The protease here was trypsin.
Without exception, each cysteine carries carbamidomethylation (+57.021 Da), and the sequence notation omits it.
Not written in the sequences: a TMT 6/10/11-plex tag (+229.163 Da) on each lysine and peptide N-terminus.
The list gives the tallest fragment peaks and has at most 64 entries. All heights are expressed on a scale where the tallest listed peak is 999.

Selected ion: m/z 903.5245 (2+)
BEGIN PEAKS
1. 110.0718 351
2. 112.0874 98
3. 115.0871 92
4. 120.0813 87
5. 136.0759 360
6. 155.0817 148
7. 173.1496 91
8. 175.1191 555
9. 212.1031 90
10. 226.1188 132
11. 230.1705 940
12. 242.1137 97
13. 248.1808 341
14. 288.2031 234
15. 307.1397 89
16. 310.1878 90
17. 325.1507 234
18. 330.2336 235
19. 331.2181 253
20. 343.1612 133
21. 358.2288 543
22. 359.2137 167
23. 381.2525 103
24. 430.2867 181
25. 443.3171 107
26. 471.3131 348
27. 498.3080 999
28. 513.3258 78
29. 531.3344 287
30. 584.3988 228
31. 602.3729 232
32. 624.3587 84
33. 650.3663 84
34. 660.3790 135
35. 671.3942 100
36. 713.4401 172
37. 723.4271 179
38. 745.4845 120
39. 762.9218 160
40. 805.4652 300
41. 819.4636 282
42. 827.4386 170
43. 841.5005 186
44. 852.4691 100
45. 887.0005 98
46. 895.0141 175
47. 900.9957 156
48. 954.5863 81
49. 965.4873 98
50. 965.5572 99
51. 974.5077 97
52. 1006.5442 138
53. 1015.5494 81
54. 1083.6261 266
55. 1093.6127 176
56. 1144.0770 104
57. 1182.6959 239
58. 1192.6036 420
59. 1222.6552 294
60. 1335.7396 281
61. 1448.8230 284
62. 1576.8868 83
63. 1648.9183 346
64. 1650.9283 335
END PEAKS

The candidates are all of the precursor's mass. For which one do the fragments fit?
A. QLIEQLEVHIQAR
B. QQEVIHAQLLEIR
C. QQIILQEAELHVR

Answer: A

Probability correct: 0.99
Identified fragments: 110.0718 (imm(H)), 112.0874 (imm(R-NH3)), 175.1191 (y1), 230.1705 (intact tag), 330.2336 (a1), 358.2288 (b1), 443.3171 (a2), 471.3131 (b2), 584.3988 (b3), 624.3587 (y5), 660.3790 (b9^2), 713.4401 (b4), 723.4271 (y6), 841.5005 (b5), 852.4691 (y7), 895.0141 (parent-NH3^2), 954.5863 (b6), 965.5572 (y8), 1083.6261 (b7), 1093.6127 (y9), 1182.6959 (b8), 1222.6552 (y10), 1335.7396 (y11), 1448.8230 (y12)